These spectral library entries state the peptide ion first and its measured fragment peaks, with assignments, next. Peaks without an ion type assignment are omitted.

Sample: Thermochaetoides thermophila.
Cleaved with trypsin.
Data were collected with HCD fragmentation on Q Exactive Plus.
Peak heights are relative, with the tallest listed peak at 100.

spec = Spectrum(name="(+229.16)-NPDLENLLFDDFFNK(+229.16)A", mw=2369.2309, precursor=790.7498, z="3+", data={912.460: (100, "b6"), 1025.545: (44, "b7"), 708.423: (40, "y4"), 798.419: (40, "b5"), 120.080: (30, "immonium F"), 561.354: (30, "y3"), 1232.612: (27, "y8"), 1085.540: (24, "y7"), 230.169: (24, "tag ion"), 669.376: (23, "b4"), 1138.631: (21, "b8"), 556.290: (20, "b3"), 855.494: (18, "y5"), 447.312: (14, "y2"), 970.510: (13, "y6"), 997.548: (10, "a7"), 378.129: (10, "int(FDD)"), 344.211: (9, "b1"), 472.307: (8, "int(NK(+229.16))"), 1215.598: (8, "y8-NH3"), 102.054: (7, "immonium E"), 244.092: (6, "int(EN)"), 619.373: (6, "int(FNK(+229.16))"), 770.428: (6, "a5"), 1068.513: (5, "y7-NH3"), 263.101: (4, "int(FD)"), 1110.631: (4, "a8")})
Reliability: confident, 99%

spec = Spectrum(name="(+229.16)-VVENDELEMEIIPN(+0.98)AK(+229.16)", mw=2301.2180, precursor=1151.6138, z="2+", data={447.311: (100, "y2"), 659.391: (99, "y4"), 1417.666: (37, "b10"), 1157.586: (30, "b8"), 230.169: (30, "tag ion"), 786.417: (27, "b5"), 915.460: (23, "b6"), 1530.751: (23, "b11"), 329.238: (21, "b1"), 1643.841: (18, "b12"), 376.275: (17, "y1"), 1028.545: (17, "b7"), 562.338: (15, "y3"), 1288.629: (14, "b9"), 557.348: (13, "b3"), 428.304: (11, "b2"), 772.475: (10, "y5"), 301.243: (9, "a1"), 1142.605: (7, "precursor-H2O^2"), 671.391: (7, "b4"), 1000.548: (5, "a7"), 1145.644: (5, "y8"), 887.465: (5, "a6"), 641.379: (5, "y4-H2O"), 1014.601: (5, "y7"), 885.555: (4, "y6"), 1274.677: (4, "y9"), 1502.764: (3, "a11"), 529.351: (3, "a3"), 261.089: (3, "int(EM)"), 1855.916: (3, "b14"), 1129.589: (3, "a8"), 1400.658: (2, "b10-H2O 13C"), 1399.657: (2, "b10-H2O"), 243.132: (2, "int(EL)"), 213.087: (2, "int(PN(+0.98))")})
Reliability: confident, 99%